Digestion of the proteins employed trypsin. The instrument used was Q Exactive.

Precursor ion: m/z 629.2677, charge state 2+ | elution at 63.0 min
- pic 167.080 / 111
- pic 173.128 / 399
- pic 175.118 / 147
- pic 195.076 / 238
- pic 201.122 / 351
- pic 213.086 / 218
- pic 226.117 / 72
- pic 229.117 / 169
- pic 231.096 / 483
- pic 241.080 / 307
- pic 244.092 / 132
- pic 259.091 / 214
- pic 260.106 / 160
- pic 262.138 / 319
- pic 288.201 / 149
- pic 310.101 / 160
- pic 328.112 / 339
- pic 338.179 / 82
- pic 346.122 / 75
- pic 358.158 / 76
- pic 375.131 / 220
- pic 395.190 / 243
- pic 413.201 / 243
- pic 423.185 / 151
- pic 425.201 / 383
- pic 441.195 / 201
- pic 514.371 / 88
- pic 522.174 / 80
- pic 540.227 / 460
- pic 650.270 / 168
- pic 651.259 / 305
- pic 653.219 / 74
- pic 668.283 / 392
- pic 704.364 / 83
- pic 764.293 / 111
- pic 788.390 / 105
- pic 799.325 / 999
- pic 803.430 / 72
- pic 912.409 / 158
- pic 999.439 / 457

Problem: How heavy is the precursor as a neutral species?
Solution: 1256.521 Da. Working: subtract the proton mass 1.00728 from the m/z, then multiply by 2.

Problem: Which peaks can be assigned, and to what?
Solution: 262.138 (y2), 425.201 (y3), 540.227 (y4), 668.283 (y5), 799.325 (y6), 912.409 (y7), 999.439 (y8), 259.091 (b2), 346.122 (b3), 650.270 (y5-H2O), 651.259 (y5-NH3), 241.080 (b2-H2O), 328.112 (b3-H2O), 441.195 (b4-H2O), 231.096 (a2), 173.128 (int. SL-CO), 201.122 (int. SL), 244.092 (int. QD), 260.106 (int. MQ), 375.131 (int. MQD)

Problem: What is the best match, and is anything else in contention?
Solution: EESLMQDYDK
How sure: 0.99

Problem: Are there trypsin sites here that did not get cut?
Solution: None.

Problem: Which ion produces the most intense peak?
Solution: The ion y6 accounts for m/z 799.325: the last 6 residues (MQDYDK), charge 1+.

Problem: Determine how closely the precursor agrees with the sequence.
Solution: The computed m/z is 629.2688; the error is therefore -1.8 ppm.

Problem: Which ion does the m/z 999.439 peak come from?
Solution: The peak at m/z 999.439 is y8: the last 8 residues (SLMQDYDK), charge 1+.